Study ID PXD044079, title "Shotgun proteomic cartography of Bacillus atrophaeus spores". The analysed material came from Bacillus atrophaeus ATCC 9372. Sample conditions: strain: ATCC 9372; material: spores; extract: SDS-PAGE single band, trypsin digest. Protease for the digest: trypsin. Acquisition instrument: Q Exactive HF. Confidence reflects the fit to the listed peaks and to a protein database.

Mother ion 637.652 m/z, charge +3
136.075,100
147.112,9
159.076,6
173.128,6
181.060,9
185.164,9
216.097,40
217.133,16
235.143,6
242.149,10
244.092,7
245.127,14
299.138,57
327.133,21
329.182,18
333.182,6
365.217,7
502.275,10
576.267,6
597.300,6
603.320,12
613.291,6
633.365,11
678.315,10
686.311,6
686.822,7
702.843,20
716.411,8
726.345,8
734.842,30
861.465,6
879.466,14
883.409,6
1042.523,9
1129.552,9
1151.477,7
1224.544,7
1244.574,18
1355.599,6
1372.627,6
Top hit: YYVLQDSYYLTHFAK
Conf.: 0.99
Bond coverage: 11 of 14; Organism: Bacillus atrophaeus; Neutral mass: 1909.934 Da
Explained peaks: 136.075: imm Y | 147.112: y1 | 216.097: internal QD-28 | 242.149: internal LQ | 244.092: internal QD | 299.138: a2 | 327.133: b2 | 365.217: y3 | 502.275: y4 | 603.320: y5 | 678.315: y11-17^2+ | 686.822: y11^2+ | 716.411: y6 | 734.842: y12-17^2+ | 861.465: y7-18 | 879.466: y7 | 1042.523: y8 | 1129.552: y9 | 1244.574: y10 | 1355.599: y11-17 | 1372.627: y11